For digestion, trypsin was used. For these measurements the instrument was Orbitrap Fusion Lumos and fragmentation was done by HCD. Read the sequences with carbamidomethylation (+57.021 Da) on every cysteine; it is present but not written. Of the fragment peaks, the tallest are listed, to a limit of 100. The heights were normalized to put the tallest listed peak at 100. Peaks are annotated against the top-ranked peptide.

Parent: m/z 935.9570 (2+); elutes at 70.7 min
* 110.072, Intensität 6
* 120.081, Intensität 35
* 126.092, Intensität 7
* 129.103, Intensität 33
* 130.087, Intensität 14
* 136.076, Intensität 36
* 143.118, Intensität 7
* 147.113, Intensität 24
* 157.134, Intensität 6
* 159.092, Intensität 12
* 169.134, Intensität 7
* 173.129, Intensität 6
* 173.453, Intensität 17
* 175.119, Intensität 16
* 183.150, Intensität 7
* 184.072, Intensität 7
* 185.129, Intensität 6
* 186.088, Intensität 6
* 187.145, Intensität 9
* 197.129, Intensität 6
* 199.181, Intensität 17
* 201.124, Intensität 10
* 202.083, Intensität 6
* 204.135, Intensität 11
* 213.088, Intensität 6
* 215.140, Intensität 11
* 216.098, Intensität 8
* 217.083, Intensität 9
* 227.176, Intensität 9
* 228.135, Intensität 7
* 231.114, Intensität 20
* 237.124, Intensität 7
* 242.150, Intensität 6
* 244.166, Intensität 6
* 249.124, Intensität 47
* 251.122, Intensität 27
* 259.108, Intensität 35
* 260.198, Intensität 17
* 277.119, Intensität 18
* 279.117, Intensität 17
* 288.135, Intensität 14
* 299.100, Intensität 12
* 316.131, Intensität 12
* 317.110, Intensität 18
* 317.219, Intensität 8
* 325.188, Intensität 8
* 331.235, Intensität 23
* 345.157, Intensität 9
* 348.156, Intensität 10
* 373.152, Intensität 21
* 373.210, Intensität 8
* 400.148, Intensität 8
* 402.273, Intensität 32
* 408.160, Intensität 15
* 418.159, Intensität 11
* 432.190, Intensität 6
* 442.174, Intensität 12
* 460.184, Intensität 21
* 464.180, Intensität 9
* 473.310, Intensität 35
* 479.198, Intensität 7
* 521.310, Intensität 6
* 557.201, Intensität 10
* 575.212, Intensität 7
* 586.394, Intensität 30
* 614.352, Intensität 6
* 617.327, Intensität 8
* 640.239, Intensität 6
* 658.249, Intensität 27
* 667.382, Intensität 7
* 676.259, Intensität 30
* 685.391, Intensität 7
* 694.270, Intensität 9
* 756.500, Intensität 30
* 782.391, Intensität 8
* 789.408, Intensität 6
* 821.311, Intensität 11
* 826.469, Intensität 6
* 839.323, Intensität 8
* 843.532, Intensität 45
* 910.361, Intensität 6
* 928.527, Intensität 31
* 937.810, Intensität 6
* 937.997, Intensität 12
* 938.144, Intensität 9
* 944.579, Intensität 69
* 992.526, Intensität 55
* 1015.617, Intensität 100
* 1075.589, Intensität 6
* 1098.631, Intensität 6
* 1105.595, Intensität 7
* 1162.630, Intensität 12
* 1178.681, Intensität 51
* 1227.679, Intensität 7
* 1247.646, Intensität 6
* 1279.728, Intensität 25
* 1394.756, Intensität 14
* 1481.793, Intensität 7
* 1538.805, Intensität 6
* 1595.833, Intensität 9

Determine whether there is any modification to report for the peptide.
Yes - oxidation on M12.

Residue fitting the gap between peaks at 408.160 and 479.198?
Measured gap 71.038 versus residue mass 71.037: a match to alanine (A).

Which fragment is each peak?
147.113 y(1)
204.135 y(2)
317.219 y(3)
521.310 y(5)
782.391 y(7)
992.526 y(9)
1162.630 y(11)
279.117 b(2)
408.160 b(3)
479.198 b(4)
129.103 y(1)-18
130.087 y(1)-17
928.527 y(9)-64
1098.631 y(11)-64
1227.679 y(12)-64
251.122 a(2)
120.081 imm F

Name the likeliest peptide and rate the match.
MFEATEGLPINM[+15.9949]GFLGK
Probability correct: 99%

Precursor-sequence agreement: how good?
Expected m/z 935.9575; deviation -0.6 ppm.

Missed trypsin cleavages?
Missed sites: 0.

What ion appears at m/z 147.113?
The peak at m/z 147.113 is the ion y(1), which here means the last residue (K), charge 1+.